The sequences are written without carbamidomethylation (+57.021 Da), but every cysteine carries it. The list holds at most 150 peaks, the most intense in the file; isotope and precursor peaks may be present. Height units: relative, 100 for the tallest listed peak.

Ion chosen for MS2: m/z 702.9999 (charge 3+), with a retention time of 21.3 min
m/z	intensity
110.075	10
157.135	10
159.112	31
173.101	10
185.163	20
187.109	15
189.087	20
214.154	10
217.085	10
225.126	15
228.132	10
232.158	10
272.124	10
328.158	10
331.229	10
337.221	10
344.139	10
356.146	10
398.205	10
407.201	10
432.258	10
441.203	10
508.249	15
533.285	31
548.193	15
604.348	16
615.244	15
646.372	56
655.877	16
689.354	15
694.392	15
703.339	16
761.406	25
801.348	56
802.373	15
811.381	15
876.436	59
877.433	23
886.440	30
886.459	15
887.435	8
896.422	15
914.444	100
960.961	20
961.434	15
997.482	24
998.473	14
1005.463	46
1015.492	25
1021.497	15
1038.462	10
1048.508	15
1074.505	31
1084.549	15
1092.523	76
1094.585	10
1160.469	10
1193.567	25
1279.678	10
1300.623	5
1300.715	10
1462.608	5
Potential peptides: {"SVTFHGGDITSEDDLSDAIK": "99%"}
Mods: none | Formula: C89H139N23O36 | Theoretical neutral mass: 2105.9753 Da | Precursor mass error: +1.2 ppm | Intensity explained: 58% | Residues whose order the peaks leave open: S1-V2, T3-D8, S16-D17, A18-K20
Assigned peaks: 159.112 a2 | 187.109 b2 | 189.087 TS internal | 217.085 SE internal | 331.229 y3 | 508.249 b10++ | 533.285 y5 | 646.372 y6 | 761.406 y7 | 801.348 b8 | 876.436 y8 | 877.433 y8 isotope | 896.422 b9-H2O | 914.444 b9 | 960.961 y18++ | 997.482 b10-H2O | 1005.463 y9 | 1015.492 b10 | 1074.505 y10-H2O | 1092.523 y10 | 1193.567 y11

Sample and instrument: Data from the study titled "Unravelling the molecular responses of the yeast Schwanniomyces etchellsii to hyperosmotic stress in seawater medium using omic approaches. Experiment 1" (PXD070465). Conditions of this sample: organism: Schwanniomyces etchellsii; strain: CECT 11406; material: yeast cells. Digested with trypsin. Measured on TripleTOF 6600+.